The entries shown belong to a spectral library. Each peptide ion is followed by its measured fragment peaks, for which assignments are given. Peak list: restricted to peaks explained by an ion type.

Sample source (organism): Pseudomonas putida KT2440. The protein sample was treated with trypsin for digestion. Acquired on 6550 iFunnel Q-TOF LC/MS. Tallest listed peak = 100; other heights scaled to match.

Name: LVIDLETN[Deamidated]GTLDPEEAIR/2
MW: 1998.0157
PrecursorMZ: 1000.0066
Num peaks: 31
72.080 7 imm. V
86.096 52 imm. L/I
175.118 39 y1
185.163 28 a2
213.158 43 b2
288.202 13 y2
326.247 9 b3
359.239 8 y3
441.272 52 b4
471.248 14 y4-17
488.288 15 y4
658.820 7 y12^2
683.399 32 b6
714.382 100 y6
766.442 8 b7-18
784.446 30 b7
828.893 9 y15-17^2
829.413 26 y7
837.391 6 y15^2
884.925 6 y16-18^2
893.940 27 y16^2
942.490 21 y8
991.014 27 prec-18^2
1043.545 13 y9
1100.558 11 y10
1101.570 13 y10 isotope
1170.628 10 b11
1215.596 26 y11
1285.665 15 b12
1316.647 56 y12
1445.687 10 y13
ID confidence: confident, 99%

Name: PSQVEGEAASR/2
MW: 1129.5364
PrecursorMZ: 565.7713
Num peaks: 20
70.065 100 imm. P
72.081 9 imm. V
157.097 11 a2
175.118 15 y1
185.093 7 b2
295.140 10 b3-18
313.150 15 b3
333.185 15 y3
404.223 8 y4
412.218 15 b4
464.721 9 y9-18^2
517.244 5 y10^2
541.254 4 b5
556.770 12 prec-18^2
590.288 17 y6
719.332 27 y7
818.400 28 y8
928.442 5 y9-18
946.458 10 y9
1033.479 5 y10
ID confidence: confident, 99%